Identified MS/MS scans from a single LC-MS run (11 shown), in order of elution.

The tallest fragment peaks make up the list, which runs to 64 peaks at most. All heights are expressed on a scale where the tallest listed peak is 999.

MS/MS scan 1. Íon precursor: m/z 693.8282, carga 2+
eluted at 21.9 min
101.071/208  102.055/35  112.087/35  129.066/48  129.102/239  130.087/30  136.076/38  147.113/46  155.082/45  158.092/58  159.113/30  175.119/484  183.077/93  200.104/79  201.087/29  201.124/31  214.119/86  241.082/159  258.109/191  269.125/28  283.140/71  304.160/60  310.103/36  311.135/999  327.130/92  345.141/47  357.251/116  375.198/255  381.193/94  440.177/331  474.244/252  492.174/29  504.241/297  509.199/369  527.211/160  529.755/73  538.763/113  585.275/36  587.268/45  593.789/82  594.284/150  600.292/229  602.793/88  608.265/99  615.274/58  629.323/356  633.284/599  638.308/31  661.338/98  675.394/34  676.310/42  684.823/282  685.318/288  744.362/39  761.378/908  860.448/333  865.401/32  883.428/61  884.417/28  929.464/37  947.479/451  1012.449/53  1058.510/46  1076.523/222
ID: [Gln->pyro-Glu]-QAQESVKEEAER
Reliability: 99%
Lower-ranked matches: none close
Identified fragments:
175.119: y1+
304.160: y2+
375.198: y3+
504.241: y4+
633.284: y5+
761.378: y6+
381.193: y6++
860.448: y7+
947.479: y8+
474.244: y8++
1076.523: y9+
538.763: y9++
602.793: y10++
638.308: y11++
183.077: b2+
311.135: b3+
440.177: b4+
527.211: b5+
1012.449: b9+
158.092: y1-NH3+
615.274: y5-H2O+
929.464: y8-H2O+
1058.510: y9-H2O+
529.755: y9-H2O++
593.789: y10-H2O++
594.284: y10-NH3++
509.199: b5-H2O+
608.265: b6-H2O+
865.401: b8-H2O+
155.082: a2+
283.140: a3+
684.823: precursor-H2O++
685.318: precursor-NH3++
200.104: internal-AQ
201.087: internal-EA
258.109: internal-QE
327.130: internal-QES-H2O
345.141: internal-QES
101.071: immonium Q
102.055: immonium E
112.087: immonium R-NH3

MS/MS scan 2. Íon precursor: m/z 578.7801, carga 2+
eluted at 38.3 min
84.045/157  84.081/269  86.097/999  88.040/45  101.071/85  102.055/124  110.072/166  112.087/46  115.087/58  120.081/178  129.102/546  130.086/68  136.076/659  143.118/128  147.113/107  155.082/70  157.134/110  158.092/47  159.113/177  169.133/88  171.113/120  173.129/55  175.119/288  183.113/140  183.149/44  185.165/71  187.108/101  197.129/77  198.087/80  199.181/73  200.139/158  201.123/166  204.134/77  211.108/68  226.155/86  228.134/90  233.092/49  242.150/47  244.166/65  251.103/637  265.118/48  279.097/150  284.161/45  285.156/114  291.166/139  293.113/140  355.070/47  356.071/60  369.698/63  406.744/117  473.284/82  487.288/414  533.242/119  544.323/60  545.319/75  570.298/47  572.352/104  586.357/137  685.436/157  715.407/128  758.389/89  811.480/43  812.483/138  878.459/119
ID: DYYEVPVSGK
Reliability: 99%
Lower-ranked matches: none close
Identified fragments:
147.113: y1+
204.134: y2+
291.166: y3+
487.288: y5+
586.357: y6+
878.459: y8+
279.097: b2+
129.102: y1-H2O+
130.086: y1-NH3+
187.108: y2-NH3+
88.040: a1+
251.103: a2+
284.161: internal-PVS
84.045: immonium E-H2O
84.081: immonium K-NH3
102.055: immonium E
136.076: immonium Y

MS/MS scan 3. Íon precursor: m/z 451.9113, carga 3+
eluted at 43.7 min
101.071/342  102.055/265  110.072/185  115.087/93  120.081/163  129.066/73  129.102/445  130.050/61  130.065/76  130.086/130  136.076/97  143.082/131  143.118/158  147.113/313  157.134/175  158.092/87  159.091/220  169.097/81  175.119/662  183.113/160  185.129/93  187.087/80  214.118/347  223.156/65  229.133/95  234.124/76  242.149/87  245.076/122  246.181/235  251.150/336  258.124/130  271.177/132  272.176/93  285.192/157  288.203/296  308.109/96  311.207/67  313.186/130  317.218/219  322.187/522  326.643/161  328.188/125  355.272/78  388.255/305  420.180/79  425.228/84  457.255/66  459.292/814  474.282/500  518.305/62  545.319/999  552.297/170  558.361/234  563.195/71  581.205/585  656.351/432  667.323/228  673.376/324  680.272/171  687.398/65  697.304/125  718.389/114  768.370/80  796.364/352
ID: LHAMVDEVAAAVK
Reliability: 99%
Lower-ranked matches: none close
Identified fragments:
147.113: y1+
246.181: y2+
317.218: y3+
388.255: y4+
459.292: y5+
558.361: y6+
687.398: y7+
251.150: b2+
322.187: b3+
552.297: b5+
667.323: b6+
796.364: b7+
129.102: y1-H2O+
130.086: y1-NH3+
223.156: a2+
768.370: a7+
214.118: internal-AAA
242.149: internal-VAA
313.186: internal-VAAA
102.055: immonium E
110.072: immonium H

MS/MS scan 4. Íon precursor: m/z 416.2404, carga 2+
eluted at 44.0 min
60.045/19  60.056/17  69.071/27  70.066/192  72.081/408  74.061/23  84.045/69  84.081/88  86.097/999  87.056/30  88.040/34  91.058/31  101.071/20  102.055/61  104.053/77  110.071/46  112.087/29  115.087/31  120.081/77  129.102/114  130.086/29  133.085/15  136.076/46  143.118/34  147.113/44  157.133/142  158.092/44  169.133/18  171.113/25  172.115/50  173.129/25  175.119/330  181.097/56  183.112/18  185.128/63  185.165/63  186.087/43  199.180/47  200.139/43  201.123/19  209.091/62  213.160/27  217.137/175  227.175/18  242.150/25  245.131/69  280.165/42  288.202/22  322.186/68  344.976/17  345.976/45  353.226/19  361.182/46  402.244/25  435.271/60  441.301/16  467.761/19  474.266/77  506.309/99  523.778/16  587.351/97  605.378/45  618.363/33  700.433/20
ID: MLIIGER
Reliability: 90%
Lower-ranked matches: none close
Identified fragments:
175.119: y1+
361.182: y3+
474.266: y4+
587.351: y5+
700.433: y6+
245.131: b2+
158.092: y1-NH3+
217.137: a2+
143.118: internal-IG-CO
171.113: internal-IG
199.180: internal-LI-CO
227.175: internal-LI
84.045: immonium E-H2O
86.097: immonium L/I
102.055: immonium E
104.053: immonium M
112.087: immonium R-NH3

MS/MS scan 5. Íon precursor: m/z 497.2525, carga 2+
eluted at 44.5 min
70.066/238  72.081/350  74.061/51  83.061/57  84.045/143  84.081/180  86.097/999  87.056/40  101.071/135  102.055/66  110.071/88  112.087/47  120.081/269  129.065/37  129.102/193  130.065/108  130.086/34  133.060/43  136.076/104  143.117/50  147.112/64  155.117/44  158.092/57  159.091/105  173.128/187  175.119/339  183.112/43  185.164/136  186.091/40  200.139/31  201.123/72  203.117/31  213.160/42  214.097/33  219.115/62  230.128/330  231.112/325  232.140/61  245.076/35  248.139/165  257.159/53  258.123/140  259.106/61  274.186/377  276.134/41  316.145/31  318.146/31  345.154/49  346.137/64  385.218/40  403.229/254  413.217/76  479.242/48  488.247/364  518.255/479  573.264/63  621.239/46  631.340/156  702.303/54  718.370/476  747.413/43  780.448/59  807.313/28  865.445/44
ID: QFSLDEVR
Reliability: 99%
Lower-ranked matches: none close
Identified fragments:
175.119: y1+
274.186: y2+
403.229: y3+
518.255: y4+
631.340: y5+
718.370: y6+
865.445: y7+
276.134: b2+
158.092: y1-NH3+
257.159: y2-NH3+
385.218: y3-H2O+
258.123: b2-H2O+
259.106: b2-NH3+
345.154: b3-H2O+
346.137: b3-NH3+
573.264: b5-H2O+
702.303: b6-H2O+
101.071: a1+
248.139: a2+
488.247: precursor-H2O++
173.128: internal-SL-CO
183.112: internal-SL-H2O
201.123: internal-SL
245.076: internal-DE
72.081: immonium V
84.045: immonium E-H2O
86.097: immonium L/I
102.055: immonium E
112.087: immonium R-NH3
120.081: immonium F

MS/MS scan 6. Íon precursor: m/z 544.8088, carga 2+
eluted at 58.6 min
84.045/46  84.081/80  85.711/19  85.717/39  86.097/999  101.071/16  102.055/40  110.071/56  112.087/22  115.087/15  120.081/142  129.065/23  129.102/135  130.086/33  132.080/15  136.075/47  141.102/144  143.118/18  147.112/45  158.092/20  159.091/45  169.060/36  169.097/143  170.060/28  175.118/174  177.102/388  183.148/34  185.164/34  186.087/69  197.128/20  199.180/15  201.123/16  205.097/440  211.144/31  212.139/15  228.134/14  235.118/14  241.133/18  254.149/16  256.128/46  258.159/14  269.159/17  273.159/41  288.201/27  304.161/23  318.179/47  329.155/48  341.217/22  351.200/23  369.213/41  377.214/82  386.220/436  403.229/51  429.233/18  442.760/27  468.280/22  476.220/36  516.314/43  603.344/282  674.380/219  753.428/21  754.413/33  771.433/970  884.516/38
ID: GFLPASLVER
Reliability: 99%
Lower-ranked matches: none close
Identified fragments:
175.118: y1+
304.161: y2+
403.229: y3+
516.314: y4+
603.344: y5+
674.380: y6+
771.433: y7+
386.220: y7++
884.516: y8+
442.760: y8++
205.097: b2+
318.179: b3+
158.092: y1-NH3+
753.428: y7-H2O+
754.413: y7-NH3+
377.214: y7-H2O++
177.102: a2+
141.102: internal-PA-CO
169.097: internal-PA
183.148: internal-LP-CO
201.123: internal-SL
211.144: internal-LP
256.128: internal-PAS
369.213: internal-LPAS
429.233: internal-SLVE
468.280: internal-PASLV
84.045: immonium E-H2O
86.097: immonium L/I
102.055: immonium E
112.087: immonium R-NH3
120.081: immonium F

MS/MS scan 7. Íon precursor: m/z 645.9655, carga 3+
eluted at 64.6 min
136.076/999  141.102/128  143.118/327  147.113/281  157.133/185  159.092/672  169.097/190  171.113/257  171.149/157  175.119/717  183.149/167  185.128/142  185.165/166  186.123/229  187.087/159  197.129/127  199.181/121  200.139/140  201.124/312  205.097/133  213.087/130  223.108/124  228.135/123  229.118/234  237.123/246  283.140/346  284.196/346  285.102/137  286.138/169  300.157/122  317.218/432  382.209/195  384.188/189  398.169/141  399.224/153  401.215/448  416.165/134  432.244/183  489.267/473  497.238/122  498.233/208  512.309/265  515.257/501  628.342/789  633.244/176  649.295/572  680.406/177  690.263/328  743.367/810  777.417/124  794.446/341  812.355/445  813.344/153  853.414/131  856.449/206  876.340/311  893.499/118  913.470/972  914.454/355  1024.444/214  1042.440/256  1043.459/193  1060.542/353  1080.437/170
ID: M[Oxidation]HGYQGWFGLDINPER
Reliability: 99%
Lower-ranked matches: none close
Identified fragments:
175.119: y1+
401.215: y3+
515.257: y4+
628.342: y5+
743.367: y6+
856.449: y7+
913.470: y8+
1060.542: y9+
285.102: b2+
633.244: b5+
690.263: b6+
876.340: b7+
1080.437: b9+
384.188: y3-NH3+
498.233: y4-NH3+
143.118: internal-GL-CO
171.113: internal-GL
200.139: internal-IN-CO
201.124: internal-LD-CO
205.097: internal-FG
228.135: internal-IN
229.118: internal-LD
286.138: internal-GLD
399.224: internal-GLDI
136.076: immonium Y
159.092: immonium W

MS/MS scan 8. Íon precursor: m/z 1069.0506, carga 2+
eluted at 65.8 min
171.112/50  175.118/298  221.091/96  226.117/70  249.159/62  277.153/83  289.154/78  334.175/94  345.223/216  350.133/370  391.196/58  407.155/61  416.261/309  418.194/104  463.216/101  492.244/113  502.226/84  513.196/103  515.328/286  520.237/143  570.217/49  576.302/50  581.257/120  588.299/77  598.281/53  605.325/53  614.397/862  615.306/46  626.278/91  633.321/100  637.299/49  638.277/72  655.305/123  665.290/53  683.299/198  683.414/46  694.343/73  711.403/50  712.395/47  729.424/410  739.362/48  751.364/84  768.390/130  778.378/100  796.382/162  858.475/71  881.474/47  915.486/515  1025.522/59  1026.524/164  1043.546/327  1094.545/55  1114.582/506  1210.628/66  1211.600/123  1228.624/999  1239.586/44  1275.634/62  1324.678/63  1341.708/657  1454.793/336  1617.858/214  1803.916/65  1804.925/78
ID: GIYGEYLINAQGEDVVAGIR
Reliability: 99%
Lower-ranked matches: none close
Identified fragments:
175.118: y1+
345.223: y3+
416.261: y4+
515.328: y5+
614.397: y6+
729.424: y7+
915.486: y9+
1043.546: y10+
1114.582: y11+
1228.624: y12+
1341.708: y13+
1454.793: y14+
1617.858: y15+
1803.916: y17+
171.112: b2+
334.175: b3+
391.196: b4+
520.237: b5+
683.299: b6+
796.382: b7+
1094.545: b10+
712.395: y7-NH3+
1026.524: y10-NH3+
1211.600: y12-NH3+
1324.678: y13-NH3+
502.226: b5-H2O+
665.290: b6-H2O+
778.378: b7-H2O+
492.244: a5+
655.305: a6+
768.390: a7+
221.091: internal-YG
249.159: internal-IY-CO
277.153: internal-IY
350.133: internal-YGE
463.216: internal-IYGE
513.196: internal-YGEY
1804.925: y17+ isotope

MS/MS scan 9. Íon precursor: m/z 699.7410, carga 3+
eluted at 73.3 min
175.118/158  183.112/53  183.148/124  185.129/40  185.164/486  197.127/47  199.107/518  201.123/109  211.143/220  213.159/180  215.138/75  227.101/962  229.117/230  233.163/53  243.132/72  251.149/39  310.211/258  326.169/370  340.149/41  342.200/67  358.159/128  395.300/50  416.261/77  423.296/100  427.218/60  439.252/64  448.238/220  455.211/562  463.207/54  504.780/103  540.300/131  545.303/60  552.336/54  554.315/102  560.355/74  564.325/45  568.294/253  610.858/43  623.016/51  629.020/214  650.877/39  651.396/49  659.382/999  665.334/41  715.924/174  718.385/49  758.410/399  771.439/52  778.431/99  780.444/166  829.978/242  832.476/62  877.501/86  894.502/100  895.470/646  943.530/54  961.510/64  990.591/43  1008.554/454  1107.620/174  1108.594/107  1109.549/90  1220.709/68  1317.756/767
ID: VLPEVEIPLVIHVNELQR
Reliability: 99%
Lower-ranked matches: none close
Identified fragments:
175.118: y1+
416.261: y3+
545.303: y4+
758.410: y6+
895.470: y7+
448.238: y7++
1008.554: y8+
504.780: y8++
1107.620: y9+
554.315: y9++
1220.709: y10+
610.858: y10++
1317.756: y11+
659.382: y11++
715.924: y12++
829.978: y14++
894.502: y15++
629.020: y16+++
213.159: b2+
310.211: b3+
439.252: b4+
780.444: b7+
877.501: b8+
990.591: b9+
771.439: y13-H2O++
832.476: b15-H2O++
185.164: a2+
183.148: internal-LP-CO
199.107: internal-PE-CO
201.123: internal-EV-CO
211.143: internal-LP
215.138: internal-EI-CO
227.101: internal-PE
229.117: internal-EV
243.132: internal-EI
251.149: internal-IH
326.169: internal-PEV
340.149: internal-EVE-H2O
342.200: internal-VEI
358.159: internal-EVE
423.296: internal-IPLV
455.211: internal-PEVE
560.355: internal-PLVIH
568.294: internal-PEVEI

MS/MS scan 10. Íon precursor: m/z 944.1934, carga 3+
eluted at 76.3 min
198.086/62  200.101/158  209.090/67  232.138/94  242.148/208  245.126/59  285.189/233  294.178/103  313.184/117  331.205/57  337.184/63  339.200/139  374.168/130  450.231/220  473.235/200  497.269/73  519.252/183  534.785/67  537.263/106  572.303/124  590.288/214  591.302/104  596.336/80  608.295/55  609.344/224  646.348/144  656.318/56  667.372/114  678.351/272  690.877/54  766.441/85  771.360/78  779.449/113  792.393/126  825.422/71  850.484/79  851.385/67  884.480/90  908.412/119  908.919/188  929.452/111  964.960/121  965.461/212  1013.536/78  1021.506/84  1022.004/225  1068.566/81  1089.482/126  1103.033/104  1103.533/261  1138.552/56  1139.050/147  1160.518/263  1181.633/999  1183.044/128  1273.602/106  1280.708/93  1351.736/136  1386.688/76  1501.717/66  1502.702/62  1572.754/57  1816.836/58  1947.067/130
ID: AAGIPFEVVPGVTAAVAVPAYAGIPVTHR
Reliability: 90%
Lower-ranked matches: none close
Identified fragments:
609.344: y5+
779.449: y7+
850.484: y8+
1013.536: y9+
1181.633: y11+
1280.708: y12+
1351.736: y13+
1947.067: y20+
200.101: b3+
313.184: b4+
884.480: b9+
667.372: y13-H2O++
285.189: a4+
242.148: internal-AGI
374.168: internal-PFE
473.235: internal-PFEV
497.269: internal-PGVTAA
572.303: internal-PFEVV
Likely also present: QPIQSAYLIDQADLIAC[Carbamidomethyl]HNPSYVGR (3+), giving y2+ 232.138, y3+ 331.205, b3+ 339.200, y6+ 678.351, y7+ 792.393, y8+ 929.452, y9+ 1089.482, y10+ 1160.518, y11+ 1273.602, y12+ 1386.688, y13+ 1501.717, y14+ 1572.754

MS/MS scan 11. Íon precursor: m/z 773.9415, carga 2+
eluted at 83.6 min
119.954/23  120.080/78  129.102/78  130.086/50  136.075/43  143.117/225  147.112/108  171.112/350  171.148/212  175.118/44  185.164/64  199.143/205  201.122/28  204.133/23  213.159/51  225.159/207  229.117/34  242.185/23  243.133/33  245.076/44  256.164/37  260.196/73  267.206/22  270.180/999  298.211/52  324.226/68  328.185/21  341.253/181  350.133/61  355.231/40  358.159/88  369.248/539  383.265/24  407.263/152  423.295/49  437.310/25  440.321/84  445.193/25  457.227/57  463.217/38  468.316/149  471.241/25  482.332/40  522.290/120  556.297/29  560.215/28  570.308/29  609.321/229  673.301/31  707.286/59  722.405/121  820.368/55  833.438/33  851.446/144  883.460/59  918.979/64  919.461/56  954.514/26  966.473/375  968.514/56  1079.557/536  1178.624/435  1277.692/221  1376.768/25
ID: GLVVVIDEISDFLK
Reliability: 99%
Lower-ranked matches: none close
Identified fragments:
147.112: y1+
260.196: y2+
407.263: y3+
522.290: y4+
609.321: y5+
722.405: y6+
851.446: y7+
966.473: y8+
1079.557: y9+
1178.624: y10+
1277.692: y11+
1376.768: y12+
171.112: b2+
270.180: b3+
369.248: b4+
468.316: b5+
129.102: y1-H2O+
130.086: y1-NH3+
833.438: y7-H2O+
143.117: a2+
242.185: a3+
341.253: a4+
440.321: a5+
171.148: internal-VV-CO
185.164: internal-LV-CO
199.143: internal-VV
201.122: internal-IS
213.159: internal-LV
229.117: internal-ID
243.133: internal-EI
245.076: internal-DE
298.211: internal-VVV
328.185: internal-VID
350.133: internal-SDF
358.159: internal-IDE
445.193: internal-DEIS
457.227: internal-VIDE
463.217: internal-ISDF
471.241: internal-IDEI
120.080: immonium F

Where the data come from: This sample is of Moorella thermoacetica ATCC 39073 origin. The sample: strain: ATCC 39073; material: spores; treatment: sporulation at 55 °C; medium: meat liver agar; extract: total spore protein extract. Digestion was done with trypsin. Mass spectrometer Exactive Plus, fragmentation HCD.